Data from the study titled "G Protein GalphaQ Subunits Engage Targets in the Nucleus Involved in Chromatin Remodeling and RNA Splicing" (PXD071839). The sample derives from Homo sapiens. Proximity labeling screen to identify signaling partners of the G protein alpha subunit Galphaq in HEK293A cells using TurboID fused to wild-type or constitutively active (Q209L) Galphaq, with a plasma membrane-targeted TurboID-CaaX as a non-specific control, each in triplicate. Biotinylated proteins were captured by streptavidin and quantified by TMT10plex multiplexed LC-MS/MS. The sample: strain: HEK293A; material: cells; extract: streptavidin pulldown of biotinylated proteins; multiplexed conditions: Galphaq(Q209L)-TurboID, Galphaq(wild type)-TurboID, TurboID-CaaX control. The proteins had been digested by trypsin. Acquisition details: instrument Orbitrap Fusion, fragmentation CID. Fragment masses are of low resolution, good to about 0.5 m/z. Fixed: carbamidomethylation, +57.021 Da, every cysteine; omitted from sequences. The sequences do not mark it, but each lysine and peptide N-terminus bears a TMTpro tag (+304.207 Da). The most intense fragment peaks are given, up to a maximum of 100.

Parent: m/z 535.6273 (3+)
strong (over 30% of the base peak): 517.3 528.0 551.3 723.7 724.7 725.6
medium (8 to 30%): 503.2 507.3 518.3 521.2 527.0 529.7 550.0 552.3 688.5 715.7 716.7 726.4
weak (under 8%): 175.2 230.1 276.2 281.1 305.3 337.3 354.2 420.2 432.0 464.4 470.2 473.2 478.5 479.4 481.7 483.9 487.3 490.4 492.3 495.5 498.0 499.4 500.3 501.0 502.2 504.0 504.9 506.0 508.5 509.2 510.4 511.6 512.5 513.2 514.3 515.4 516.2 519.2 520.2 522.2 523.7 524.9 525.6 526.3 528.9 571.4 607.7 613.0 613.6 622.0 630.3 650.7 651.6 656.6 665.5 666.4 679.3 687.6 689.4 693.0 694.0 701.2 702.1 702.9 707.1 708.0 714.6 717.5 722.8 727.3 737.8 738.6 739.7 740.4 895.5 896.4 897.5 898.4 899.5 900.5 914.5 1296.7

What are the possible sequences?
SDKDSTSTR (prob. 99%)

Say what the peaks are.
* 175.2 = y1
* 551.3 = y5
* 550.0 = y7^2
* 507.3 = b2
* 528.0 = b4^2
* 571.4 = b5^2
* 622.0 = b6^2
* 665.5 = b7^2
* 715.7 = b8^2
* 529.7 = prec-18^3
* 508.5 = b2 13C
* 552.3 = y5 13C